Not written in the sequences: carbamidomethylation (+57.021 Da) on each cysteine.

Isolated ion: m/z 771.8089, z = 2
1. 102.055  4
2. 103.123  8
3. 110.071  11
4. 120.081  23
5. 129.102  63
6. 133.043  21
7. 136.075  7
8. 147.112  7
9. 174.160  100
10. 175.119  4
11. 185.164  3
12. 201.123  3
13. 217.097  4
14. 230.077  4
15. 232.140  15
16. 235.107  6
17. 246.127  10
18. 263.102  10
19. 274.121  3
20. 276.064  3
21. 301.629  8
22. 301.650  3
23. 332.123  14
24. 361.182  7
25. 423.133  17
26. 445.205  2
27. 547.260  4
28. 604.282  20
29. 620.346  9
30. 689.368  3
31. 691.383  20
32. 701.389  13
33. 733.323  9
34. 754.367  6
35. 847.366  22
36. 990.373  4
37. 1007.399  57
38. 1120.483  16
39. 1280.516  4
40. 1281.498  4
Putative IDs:
1) FDCICNEGWEGR | very strong, 99%
Theoretical neutral mass: 1541.6027 Da
Explained intensity: 44%
Bonds covered: 10 of 11
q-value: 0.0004
Precursor neutral mass: 1541.603 Da
Order not fixed by the main ion series: F1-D2
Assignments: 1007.399 y8 | 120.081 F immonium | 847.366 y7 | 133.043 C(cam) immonium | 604.282 y5 | 423.133 b3 | 1120.483 y9 | 232.140 y2 | 263.102 b2 | 733.323 y6 | 361.182 y3 | 235.107 a2 | 1280.516 y10 | 175.119 y1 | 990.373 y8-NH3 | 547.260 y4 | 102.055 E immonium

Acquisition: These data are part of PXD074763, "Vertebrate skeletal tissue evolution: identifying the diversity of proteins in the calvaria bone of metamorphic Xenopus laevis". The specimen is from Xenopus laevis. Digestion enzyme: trypsin. The instrument in this experiment was Q Exactive HF-X. Fragment m/z values are singly charged equivalents where a charge could be assigned, and as recorded otherwise.